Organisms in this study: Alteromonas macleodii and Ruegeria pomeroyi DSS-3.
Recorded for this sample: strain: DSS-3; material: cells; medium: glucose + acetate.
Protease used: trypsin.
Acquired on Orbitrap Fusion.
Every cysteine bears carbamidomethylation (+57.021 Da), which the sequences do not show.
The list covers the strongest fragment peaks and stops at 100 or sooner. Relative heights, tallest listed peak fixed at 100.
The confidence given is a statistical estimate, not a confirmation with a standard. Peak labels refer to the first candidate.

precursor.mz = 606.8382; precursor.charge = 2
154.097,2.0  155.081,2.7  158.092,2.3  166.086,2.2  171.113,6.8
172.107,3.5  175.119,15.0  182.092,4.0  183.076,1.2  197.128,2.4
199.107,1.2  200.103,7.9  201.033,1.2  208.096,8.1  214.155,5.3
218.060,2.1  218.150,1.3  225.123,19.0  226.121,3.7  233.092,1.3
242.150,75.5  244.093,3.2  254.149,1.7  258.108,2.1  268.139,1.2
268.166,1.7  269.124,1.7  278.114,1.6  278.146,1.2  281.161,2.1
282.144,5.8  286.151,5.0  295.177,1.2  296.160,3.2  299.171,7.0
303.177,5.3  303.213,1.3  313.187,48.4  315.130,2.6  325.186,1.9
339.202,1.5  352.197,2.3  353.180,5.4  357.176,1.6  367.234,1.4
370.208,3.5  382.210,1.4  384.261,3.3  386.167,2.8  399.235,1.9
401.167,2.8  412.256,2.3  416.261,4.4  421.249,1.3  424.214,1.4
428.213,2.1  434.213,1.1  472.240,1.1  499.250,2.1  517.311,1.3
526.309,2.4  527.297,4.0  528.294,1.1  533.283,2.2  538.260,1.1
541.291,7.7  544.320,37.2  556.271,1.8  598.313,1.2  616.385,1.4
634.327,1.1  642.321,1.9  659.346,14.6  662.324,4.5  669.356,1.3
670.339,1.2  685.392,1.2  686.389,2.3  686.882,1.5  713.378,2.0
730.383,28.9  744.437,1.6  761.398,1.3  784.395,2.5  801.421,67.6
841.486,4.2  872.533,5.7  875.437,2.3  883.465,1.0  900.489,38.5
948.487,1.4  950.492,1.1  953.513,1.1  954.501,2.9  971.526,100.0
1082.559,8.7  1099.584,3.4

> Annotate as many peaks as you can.
y1 +R 175.119, y2 +Q 303.177, y3 +L 416.261, y4 +Q 544.320, y5 +D 659.346, y6 +A 730.383, y7 +A 801.421, y8 +V 900.489, y9 +A 971.526, y10 +Q 1099.584, b2 +IQ 242.150, b3 +A 313.187, b4 +V 412.256, b7 +AAD 669.356, y1-NH3 158.092, y2-NH3 286.151, y3-NH3 399.235, y4-H2O 526.309, y4-NH3 527.297, y5-NH3 642.321, y7-NH3 784.395, y8-NH3 883.465, y9-H2O 953.513, y9-NH3 954.501, y10-NH3 1082.559, y10-H2O++ 541.291, b2-NH3 225.123, b3-H2O 295.177, b3-NH3 296.160, a2 214.155, a4 384.261, int(AV) 171.113, int(QA-CO) 172.107, int(QA) 200.103, int(DQ) 244.093, int(AAD) 258.108, int(QAV) 299.171, int(ADQ) 315.130, int(DQL) 357.176, int(QLQ) 370.208, int(AADQ) 386.167, int(ADQL) 428.213

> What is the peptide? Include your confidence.
IQAVAADQLQR - very strong, 99%
Looks chimeric with: RGGYVEVNTPQVVDRK (3+), giving y2 303.213, b4 434.213, y4 517.311, b5 533.283, b6 662.324, y6 744.437, b7 761.398, y7 841.486, b8 875.437